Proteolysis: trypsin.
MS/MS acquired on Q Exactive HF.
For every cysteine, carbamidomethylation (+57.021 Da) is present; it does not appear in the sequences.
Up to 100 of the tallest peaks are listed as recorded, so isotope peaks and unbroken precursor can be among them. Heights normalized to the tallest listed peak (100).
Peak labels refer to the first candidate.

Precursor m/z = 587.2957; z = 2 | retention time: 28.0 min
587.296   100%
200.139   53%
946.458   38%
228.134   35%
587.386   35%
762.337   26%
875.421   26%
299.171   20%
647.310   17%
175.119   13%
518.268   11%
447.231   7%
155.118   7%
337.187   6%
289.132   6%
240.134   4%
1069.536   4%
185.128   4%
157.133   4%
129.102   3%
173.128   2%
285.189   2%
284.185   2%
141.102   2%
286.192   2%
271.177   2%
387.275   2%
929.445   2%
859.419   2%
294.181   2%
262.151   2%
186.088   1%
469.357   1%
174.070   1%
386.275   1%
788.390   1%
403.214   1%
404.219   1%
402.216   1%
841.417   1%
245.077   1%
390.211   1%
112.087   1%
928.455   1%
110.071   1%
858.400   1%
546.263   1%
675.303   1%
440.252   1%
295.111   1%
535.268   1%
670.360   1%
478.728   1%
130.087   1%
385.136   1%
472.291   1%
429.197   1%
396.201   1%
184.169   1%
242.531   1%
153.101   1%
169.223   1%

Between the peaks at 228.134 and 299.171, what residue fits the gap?
The interval measures 71.037 and matches alanine (A), residue mass 71.037.

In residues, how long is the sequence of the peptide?
11 residues.

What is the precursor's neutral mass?
1172.577 Da, obtained as 2 × (m/z − 1.00728).

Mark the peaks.
y2 at 262.151, y3 at 390.211, y4 at 447.231, y5 at 518.268, y6 at 647.310, y7 at 762.337, y8 at 875.421, y9 at 946.458, b2 at 228.134, b3 at 299.171, y8-17 at 858.400, y9-18 at 928.455, a2 at 200.139, a3 at 271.177, parent^2 at 587.296, int(LA-28) at 157.133, int(LA) at 185.128, int(GQ) at 186.088, int(DE) at 245.077, int(ALDE) at 429.197, R-17 immonium at 112.087

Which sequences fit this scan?
1) NLALDEAGQRS, probability 99%

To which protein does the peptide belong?
Plasma membrane ascorbate-dependent reductase CYBRD1 (CYBRD1, Q53TN4), residues 274 to 284.

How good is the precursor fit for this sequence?
Error -1.5 ppm vs. calculated m/z 587.2966.

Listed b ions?
b2 and b3.